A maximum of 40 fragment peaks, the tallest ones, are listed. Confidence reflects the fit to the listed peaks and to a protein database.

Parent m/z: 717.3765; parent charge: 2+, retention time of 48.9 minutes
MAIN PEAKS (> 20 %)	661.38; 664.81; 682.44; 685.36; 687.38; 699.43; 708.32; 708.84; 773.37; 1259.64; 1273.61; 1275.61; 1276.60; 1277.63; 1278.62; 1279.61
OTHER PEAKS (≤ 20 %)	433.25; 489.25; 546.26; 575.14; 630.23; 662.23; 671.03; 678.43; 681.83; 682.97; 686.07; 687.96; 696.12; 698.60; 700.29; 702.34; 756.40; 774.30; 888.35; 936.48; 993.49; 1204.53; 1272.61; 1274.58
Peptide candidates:
1. [+304.2071]-GAIDQFGHER (99%)
Mods: a TMTpro tag on the N-terminus
Molecular formula: C56[13C]7H97N17[15N]2O19
Monoisotopic mass: 1432.7384 Da
Share of listed intensity explained: 36%
Cleavages seen: 6 of 9
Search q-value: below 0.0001
Source protein: ATP-dependent 6-phosphofructokinase (pfkA, A0A291QFJ3)
Protein's organism: Streptomyces formicae
Neutral mass: 1432.738 Da
What each peak is:
b2	433.25
b3	546.26
b9(2+)	630.23
b4	661.38
b4+i	662.23
precursor-18(2+)	708.32
y6-17	756.40
y6	773.37
y6+i	774.30
y7	888.35
b6	936.48
b7	993.49
b9	1259.64

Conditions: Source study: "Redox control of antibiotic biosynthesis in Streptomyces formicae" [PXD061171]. The sample under study is from Streptomyces formicae. Experimental condition: material: whole-cell biomass; medium: SFM agar; time: 5 days growth. Digestion of the proteins employed trypsin. MS instrument: Orbitrap Eclipse | fragmentation: CID. Fragment masses are of low resolution, good to about 0.5 m/z.